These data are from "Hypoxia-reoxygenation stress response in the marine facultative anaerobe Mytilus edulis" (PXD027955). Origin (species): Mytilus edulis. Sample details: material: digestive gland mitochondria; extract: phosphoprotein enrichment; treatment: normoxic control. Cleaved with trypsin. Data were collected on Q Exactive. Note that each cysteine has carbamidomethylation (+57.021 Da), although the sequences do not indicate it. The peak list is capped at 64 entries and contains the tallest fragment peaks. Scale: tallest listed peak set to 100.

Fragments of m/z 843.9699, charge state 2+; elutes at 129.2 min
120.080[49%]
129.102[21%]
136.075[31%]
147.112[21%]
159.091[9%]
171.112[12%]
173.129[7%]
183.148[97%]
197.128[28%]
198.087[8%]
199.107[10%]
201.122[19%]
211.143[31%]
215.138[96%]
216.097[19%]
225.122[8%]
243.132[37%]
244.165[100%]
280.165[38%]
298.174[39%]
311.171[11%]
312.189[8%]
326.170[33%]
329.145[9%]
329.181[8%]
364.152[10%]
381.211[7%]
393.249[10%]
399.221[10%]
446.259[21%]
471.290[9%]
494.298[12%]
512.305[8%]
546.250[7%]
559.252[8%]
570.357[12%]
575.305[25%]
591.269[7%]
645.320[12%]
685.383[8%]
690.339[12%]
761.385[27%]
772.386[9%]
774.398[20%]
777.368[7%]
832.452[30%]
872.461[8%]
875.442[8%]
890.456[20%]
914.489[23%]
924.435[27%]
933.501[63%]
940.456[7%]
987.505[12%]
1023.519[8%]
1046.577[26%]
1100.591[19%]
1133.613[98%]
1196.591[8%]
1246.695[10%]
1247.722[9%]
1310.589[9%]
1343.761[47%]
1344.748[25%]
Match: E[Methyl]VTPISITFDVNIPK
Assignment confidence: fairly confident
Theoretical neutral mass: 1685.9240 Da
Mass error: +0.7 ppm
Intensity explained: 63%
Backbone bonds with an ion: 11 of 14
Precursor neutral mass: 1685.925 Da
Matched peaks:
120.080[49%] [imm. F]
129.102[21%] [y1-H2O]
136.075[31%] [unknown]
147.112[21%] [y1]
159.091[9%] [unknown]
171.112[12%] [internal TP-CO]
173.129[7%] [internal VT-CO]
183.148[97%] [internal PI-CO]
197.128[28%] [unknown]
198.087[8%] [unknown]
199.107[10%] [internal TP]
201.122[19%] [internal VT]
211.143[31%] [internal PI]
215.138[96%] [a2]
216.097[19%] [unknown]
225.122[8%] [b2-H2O]
243.132[37%] [b2]
244.165[100%] [y2]
280.165[38%] [internal VTP-H2O]
298.174[39%] [internal VTP]
311.171[11%] [unknown]
312.189[8%] [internal TPI]
326.170[33%] [b3-H2O]
329.145[9%] [internal DVN]
329.181[8%] [unknown]
364.152[10%] [unknown]
381.211[7%] [unknown]
393.249[10%] [unknown]
399.221[10%] [internal TPIS]
446.259[21%] [unknown]
471.290[9%] [y4]
494.298[12%] [unknown]
512.305[8%] [internal PISIT]
546.250[7%] [unknown]
559.252[8%] [unknown]
570.357[12%] [y5]
575.305[25%] [unknown]
591.269[7%] [unknown]
645.320[12%] [unknown]
685.383[8%] [y6]
690.339[12%] [unknown]
761.385[27%] [unknown]
772.386[9%] [unknown]
774.398[20%] [unknown]
777.368[7%] [unknown]
832.452[30%] [y7]
872.461[8%] [unknown]
875.442[8%] [unknown]
890.456[20%] [unknown]
914.489[23%] [unknown]
924.435[27%] [unknown]
933.501[63%] [y8]
940.456[7%] [unknown]
987.505[12%] [unknown]
1023.519[8%] [unknown]
1046.577[26%] [y9]
1100.591[19%] [unknown]
1133.613[98%] [y10]
1196.591[8%] [unknown]
1246.695[10%] [y11]
1247.722[9%] [unknown]
1310.589[9%] [unknown]
1343.761[47%] [unknown]
1344.748[25%] [unknown]